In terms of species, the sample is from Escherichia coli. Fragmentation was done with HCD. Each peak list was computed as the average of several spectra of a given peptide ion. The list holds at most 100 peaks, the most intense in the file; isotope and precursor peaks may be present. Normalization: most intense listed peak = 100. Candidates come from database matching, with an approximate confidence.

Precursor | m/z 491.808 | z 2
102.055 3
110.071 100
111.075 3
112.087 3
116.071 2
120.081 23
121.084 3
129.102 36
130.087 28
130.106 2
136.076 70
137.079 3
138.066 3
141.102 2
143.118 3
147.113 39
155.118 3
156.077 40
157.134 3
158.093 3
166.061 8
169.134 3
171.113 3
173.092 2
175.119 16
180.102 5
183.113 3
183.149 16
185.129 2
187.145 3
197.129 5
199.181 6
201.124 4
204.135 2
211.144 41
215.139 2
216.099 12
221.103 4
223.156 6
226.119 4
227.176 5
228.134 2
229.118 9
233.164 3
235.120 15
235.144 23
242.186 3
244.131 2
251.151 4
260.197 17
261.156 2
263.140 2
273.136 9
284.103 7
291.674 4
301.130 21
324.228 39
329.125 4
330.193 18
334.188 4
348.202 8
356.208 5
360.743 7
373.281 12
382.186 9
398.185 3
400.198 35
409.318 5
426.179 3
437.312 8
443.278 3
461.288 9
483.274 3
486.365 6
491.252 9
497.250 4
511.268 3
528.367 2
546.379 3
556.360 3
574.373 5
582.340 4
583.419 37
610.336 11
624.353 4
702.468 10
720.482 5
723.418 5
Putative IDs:
  VYHPLLLK, firm, 99%
Modifications: none
Calculated monoisotopic mass: 981.6011 Da
Explained intensity: 69%
Protein match: Cation efflux system protein CusA (cusA, P38054)
Residues: 524-531
Organism: Escherichia coli
Order not shown by the fragments: V1-Y2
Marked peaks:
Imm-H 110.071
Imm-H 13C 111.075
y(1)-H2O 129.102
y(1)-NH3 130.087
y(1)-H2O 13C 130.106
Imm-Y 136.076
Imm-Y 13C 137.079
y(1) 147.113
internal PL-CO 183.149
internal LL-CO 199.181
internal PL 211.144
internal LL 227.176
internal HP 235.120
a(2) 235.144
y(2)-H2O 242.186
y(2) 260.197
b(2) 263.140
internal YH-CO 273.136
internal YH 301.130
internal PLL 324.228
internal HPL 348.202
y(6)++ 360.743
y(3) 373.281
b(3)-H2O 382.186
internal YHP 398.185
b(3) 400.198
internal PLLL 437.312
internal HPLL 461.288
y(4) 486.365
b(4) 497.250
internal YHPL 511.268
a(5) 582.340
y(5) 583.419
b(5) 610.336
y(6) 720.482
b(6) 723.418